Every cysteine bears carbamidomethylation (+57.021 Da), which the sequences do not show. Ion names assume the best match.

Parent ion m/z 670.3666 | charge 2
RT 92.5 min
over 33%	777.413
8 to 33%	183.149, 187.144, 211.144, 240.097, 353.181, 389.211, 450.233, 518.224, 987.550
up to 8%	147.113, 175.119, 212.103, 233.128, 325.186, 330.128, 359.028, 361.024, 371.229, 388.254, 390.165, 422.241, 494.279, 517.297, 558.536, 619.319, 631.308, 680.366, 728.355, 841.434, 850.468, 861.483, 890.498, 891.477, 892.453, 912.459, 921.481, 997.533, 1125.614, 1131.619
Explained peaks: 147.113 is y1, 388.254 is y3, 517.297 is y4, 680.366 is y5, 777.413 is y6, 389.211 is y6++, 890.498 is y7, 987.550 is y8, 494.279 is y8++, 240.097 is b2, 353.181 is b3, 450.233 is b4, 371.229 is y3-NH3, 212.103 is a2, 325.186 is a3, 422.241 is a4, 183.149 is int(LP-CO), 211.144 is int(LP), 390.165 is int(PYE), 518.224 is int(PYEQ), 631.308 is int(PYEQL)
Candidates, best first:
  [-17.0265]-QQLPLPYEQLK (confidence 99%)
PTMs: cyclisation to pyroglutamate on the N-terminus
Theoretical neutral mass: 1338.7184 Da
Error: +0.2 ppm
Intensity explained: 80%
Protein: MAD2L1-binding protein (MAD2L1BP, Q15013)
Position in protein: 85-95
Order not shown by the fragments: Q1-Q2, Q9-L10

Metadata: The sample material stems from Homo sapiens. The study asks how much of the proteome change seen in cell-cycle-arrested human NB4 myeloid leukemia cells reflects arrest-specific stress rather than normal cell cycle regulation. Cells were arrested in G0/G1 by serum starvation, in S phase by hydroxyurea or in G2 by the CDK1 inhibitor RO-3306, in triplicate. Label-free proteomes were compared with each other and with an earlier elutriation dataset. Sample details: strain: NB4; material: cells; medium: RPMI-1640; method: label-free nanoLC-MS/MS, Q Exactive, Top10 HCD. Digestion of the proteins employed trypsin. The spectra were recorded with HCD fragmentation.